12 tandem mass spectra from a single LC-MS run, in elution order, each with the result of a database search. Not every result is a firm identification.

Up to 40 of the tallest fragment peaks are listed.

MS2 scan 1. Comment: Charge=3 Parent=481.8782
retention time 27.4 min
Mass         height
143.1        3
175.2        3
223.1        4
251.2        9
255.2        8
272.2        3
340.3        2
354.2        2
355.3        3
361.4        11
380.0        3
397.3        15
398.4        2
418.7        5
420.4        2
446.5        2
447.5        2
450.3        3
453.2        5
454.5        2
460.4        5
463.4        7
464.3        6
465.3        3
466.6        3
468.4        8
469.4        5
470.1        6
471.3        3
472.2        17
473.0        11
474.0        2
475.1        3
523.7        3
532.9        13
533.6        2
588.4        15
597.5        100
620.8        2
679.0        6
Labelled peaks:
y_1: 175.2
y_5++: 361.4
y_6++: 418.7
y_7++: 468.4
y_8++: 532.9
y_9++: 597.5
y_10++: 679.0
b_2: 251.2
b_3: 380.0
b_4++: 255.2
y_9-H2O++: 588.4
a_2: 223.1
Putative peptide: SM(diox)EEVDENFRR, 0.90

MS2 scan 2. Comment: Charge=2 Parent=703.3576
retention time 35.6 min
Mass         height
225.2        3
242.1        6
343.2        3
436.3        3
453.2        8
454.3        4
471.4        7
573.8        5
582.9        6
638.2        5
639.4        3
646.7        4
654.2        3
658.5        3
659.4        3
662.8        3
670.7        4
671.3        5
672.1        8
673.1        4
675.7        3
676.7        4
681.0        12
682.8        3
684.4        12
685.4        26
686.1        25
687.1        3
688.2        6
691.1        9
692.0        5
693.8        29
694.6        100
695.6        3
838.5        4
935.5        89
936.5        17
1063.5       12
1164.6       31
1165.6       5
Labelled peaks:
y_7: 838.5
y_8: 935.5
y_9: 1063.5
y_10: 1164.6
y_10++: 582.9
b_2: 242.1
b_3: 343.2
b_4: 471.4
y_10-H2O++: 573.8
b_2-NH3: 225.2
b_4-H2O: 453.2
precursor-H2O++: 694.6
y_8 iso1: 936.5
y_10 iso1: 1165.6
Putative peptide: IQTQPGW(diox)SSTLR, 0.35; else none of these, 0.65

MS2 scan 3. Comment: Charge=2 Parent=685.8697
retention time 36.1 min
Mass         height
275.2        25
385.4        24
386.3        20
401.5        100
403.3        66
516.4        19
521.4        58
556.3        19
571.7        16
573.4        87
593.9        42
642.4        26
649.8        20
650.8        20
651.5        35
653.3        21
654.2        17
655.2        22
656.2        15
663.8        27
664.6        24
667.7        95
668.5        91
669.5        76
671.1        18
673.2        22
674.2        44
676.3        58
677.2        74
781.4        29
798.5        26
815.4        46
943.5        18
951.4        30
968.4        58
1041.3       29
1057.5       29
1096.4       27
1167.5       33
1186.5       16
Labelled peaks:
y_3: 275.2
y_4: 403.3
y_5: 516.4
y_6: 573.4
y_8: 815.4
y_9: 943.5
y_10: 1057.5
y_11: 1186.5
y_11++: 593.9
b_5: 556.3
b_7: 798.5
b_9: 968.4
b_10: 1096.4
b_11: 1167.5
b_7-NH3: 781.4
b_9-NH3: 951.4
precursor-H2O++: 677.2
Putative peptide: AIENQELGIQAGK, 0.99

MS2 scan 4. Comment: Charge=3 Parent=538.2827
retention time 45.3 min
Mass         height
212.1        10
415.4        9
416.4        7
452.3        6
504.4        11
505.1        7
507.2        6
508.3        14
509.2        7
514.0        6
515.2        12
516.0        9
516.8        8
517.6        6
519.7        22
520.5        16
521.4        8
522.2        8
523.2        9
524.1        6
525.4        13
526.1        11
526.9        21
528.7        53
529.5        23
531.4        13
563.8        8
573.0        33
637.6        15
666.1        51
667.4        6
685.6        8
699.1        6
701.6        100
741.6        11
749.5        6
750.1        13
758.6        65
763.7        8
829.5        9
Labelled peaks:
y_4: 531.4
y_7: 829.5
y_7++: 415.4
y_9++: 508.3
y_10++: 573.0
y_11++: 637.6
y_12++: 666.1
y_13++: 701.6
b_2: 212.1
y_6-NH3: 741.6
y_14-H2O++: 749.5
b_5-NH3: 452.3
y_6 or y_14++: 758.6
Putative peptide: PNAGEESVANIDKLR, 0.99

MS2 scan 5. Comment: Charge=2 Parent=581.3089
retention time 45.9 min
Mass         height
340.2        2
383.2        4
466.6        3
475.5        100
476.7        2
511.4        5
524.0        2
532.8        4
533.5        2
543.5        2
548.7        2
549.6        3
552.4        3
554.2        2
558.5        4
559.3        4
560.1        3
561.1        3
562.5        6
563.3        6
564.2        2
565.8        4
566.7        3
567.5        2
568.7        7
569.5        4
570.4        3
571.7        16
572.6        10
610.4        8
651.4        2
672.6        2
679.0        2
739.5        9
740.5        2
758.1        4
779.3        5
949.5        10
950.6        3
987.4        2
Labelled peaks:
y_3: 383.2
y_4: 511.4
y_5: 610.4
y_6: 739.5
y_8: 949.5
y_8++: 475.5
y_9++: 532.8
b_5: 552.4
b_6: 651.4
y_6 iso1: 740.5
y_8 iso1: 950.6
Putative peptide: PDPLEVQHAR, 0.99

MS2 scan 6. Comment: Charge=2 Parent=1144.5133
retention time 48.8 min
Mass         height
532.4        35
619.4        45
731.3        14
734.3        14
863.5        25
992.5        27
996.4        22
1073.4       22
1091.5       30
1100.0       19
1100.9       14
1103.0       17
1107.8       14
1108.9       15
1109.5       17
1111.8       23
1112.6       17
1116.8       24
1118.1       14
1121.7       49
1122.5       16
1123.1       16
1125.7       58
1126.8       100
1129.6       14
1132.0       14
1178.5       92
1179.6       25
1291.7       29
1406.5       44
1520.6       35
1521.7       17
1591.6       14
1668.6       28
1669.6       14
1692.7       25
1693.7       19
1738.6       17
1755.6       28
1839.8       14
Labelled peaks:
y_4: 532.4
y_5: 619.4
y_6: 734.3
y_8: 992.5
y_9: 1121.7
y_10: 1178.5
y_11: 1291.7
y_12: 1406.5
y_13: 1520.6
y_14: 1591.6
y_15: 1692.7
y_16: 1839.8
b_10: 996.4
b_11: 1109.5
b_16: 1668.6
b_17: 1755.6
b_11-H2O: 1091.5
b_17-NH3: 1738.6
y_7 or b_9-H2O: 863.5
y_10 iso1: 1179.6
y_13 iso1: 1521.7
b_16 iso1: 1669.6
y_15 iso1: 1693.7
Putative peptide: SGTTTFTANDIGEEEDSPM(ox)IR selected as M+1, 0.95

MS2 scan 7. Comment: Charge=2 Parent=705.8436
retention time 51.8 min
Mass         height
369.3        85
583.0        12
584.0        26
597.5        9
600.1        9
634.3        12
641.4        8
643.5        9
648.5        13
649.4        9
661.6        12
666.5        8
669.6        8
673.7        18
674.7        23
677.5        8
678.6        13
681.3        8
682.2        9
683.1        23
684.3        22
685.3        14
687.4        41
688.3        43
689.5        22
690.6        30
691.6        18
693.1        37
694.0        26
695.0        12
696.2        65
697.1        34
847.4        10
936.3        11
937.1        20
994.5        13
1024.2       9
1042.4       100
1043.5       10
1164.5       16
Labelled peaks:
y_3: 369.3
y_5: 597.5
y_7: 847.4
y_8: 994.5
y_10: 1164.5
y_10++: 583.0
b_9: 1042.4
b_9 iso1: 1043.5
Putative peptide: FVGLM(ox)SM(diox)IDPPR, 0.40; else none of these, 0.60

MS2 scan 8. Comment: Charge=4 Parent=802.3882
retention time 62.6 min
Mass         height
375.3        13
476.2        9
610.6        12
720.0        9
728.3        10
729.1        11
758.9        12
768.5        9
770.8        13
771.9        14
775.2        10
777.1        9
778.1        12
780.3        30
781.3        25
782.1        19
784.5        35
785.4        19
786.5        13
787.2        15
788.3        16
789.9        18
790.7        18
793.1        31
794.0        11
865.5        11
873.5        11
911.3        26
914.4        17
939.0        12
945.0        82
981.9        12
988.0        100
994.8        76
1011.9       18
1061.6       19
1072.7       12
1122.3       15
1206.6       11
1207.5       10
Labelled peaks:
y_3: 375.3
y_4: 476.2
y_7: 865.5
y_11++: 610.6
b_19++: 994.8
b_22++: 1122.3
b_25+++: 873.5
b_26+++: 911.3
b_18++ or b_27+++: 945.0
y_27+++ or b_28+++: 988.0
Putative peptide: STGTGKPM(diox)EITGTHTEIDVPSAVEM(ox)ITEAR, 0.30; else none of these, 0.70

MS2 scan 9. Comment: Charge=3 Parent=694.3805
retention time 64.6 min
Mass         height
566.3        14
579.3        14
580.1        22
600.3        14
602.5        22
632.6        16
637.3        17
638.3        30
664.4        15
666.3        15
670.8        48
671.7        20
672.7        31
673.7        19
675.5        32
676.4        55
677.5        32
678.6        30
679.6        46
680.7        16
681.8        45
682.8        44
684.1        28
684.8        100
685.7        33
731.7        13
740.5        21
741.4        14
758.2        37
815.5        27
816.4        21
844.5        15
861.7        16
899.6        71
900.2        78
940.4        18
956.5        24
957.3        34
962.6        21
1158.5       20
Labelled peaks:
y_5: 602.5
y_8: 962.6
y_10: 1158.5
y_10++: 580.1
y_11++: 637.3
y_13++: 758.2
y_16++: 899.6
y_16+++: 600.3
y_17++: 956.5
y_17+++: 638.3
y_18+++: 670.8
b_6: 566.3
b_16++: 861.7
y_7 or y_14++: 815.5
Putative peptide: APNPADIKDPVFNVQDIVK selected as M+1, 0.98

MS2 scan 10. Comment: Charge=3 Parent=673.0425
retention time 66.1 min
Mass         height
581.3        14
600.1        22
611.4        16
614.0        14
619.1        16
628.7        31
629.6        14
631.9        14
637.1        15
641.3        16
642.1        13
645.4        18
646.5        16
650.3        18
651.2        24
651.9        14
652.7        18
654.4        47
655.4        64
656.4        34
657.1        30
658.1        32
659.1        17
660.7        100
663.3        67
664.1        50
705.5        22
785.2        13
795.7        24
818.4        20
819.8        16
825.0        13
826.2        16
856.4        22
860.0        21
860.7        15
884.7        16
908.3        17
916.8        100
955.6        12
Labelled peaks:
y_6: 705.5
y_7: 818.4
y_10++: 581.3
y_14++: 795.7
y_15++: 860.0
y_16++: 916.8
b_11++: 600.1
b_14++: 785.2
Putative peptide: LALELESVSKQLEQAETK selected as M+1, 0.65; else none of these, 0.35

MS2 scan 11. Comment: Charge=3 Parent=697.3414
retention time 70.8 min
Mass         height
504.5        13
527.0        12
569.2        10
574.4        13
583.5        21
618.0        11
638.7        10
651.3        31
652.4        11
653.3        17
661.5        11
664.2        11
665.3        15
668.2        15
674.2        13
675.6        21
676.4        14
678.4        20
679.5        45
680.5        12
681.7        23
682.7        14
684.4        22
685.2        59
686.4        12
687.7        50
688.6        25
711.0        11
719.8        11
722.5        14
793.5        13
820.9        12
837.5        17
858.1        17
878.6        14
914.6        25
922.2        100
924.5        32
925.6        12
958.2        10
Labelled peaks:
y_4: 504.5
y_5: 651.3
y_6: 722.5
y_7: 837.5
y_8: 924.5
y_15++: 820.9
y_16++: 878.6
y_17++: 922.2
b_10++: 527.0
b_11++: 583.5
b_13++: 684.4
b_15++: 793.5
b_16++: 858.1
b_17++: 914.6
b_18++: 958.2
y_5 iso1: 652.4
y_8 iso1: 925.6
Putative peptide: VFSDGDRAGFISDAFELSR selected as M+1, 0.99

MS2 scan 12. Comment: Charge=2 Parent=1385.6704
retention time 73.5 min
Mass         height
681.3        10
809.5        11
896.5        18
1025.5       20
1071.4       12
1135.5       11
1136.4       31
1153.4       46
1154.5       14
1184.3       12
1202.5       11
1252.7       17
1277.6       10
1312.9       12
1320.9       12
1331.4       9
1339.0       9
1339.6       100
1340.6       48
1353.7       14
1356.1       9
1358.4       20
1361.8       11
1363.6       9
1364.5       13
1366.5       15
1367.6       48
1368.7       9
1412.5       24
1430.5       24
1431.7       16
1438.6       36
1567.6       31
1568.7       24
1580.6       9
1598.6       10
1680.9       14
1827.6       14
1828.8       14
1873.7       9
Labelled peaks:
y_7: 681.3
y_9: 809.5
y_10: 896.5
y_11: 1025.5
y_12: 1153.4
y_13: 1252.7
y_14: 1339.6
y_15: 1438.6
y_16: 1567.6
y_17: 1680.9
y_26++: 1320.9
b_11: 1202.5
b_12: 1331.4
b_13: 1430.5
b_17: 1873.7
y_12-NH3: 1136.4
b_10-H2O: 1071.4
y_23++ or y_12-H2O: 1135.5
y_12 iso1: 1154.5
y_14 iso1: 1340.6
b_13 iso1: 1431.7
y_16 iso1: 1568.7
Putative peptide: EQIESLGGQFLEVSVQESGAGEGGYAK selected as M+1, 0.99

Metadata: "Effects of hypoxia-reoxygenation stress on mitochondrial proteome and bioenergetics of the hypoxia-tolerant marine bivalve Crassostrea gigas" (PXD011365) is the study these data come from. Origin (species): Magallana gigas. Conditions of this sample: material: gill mitochondria. Digestion was done with trypsin. The experiment used CID for fragmentation. Expect fragment mass errors of up to 0.5 m/z.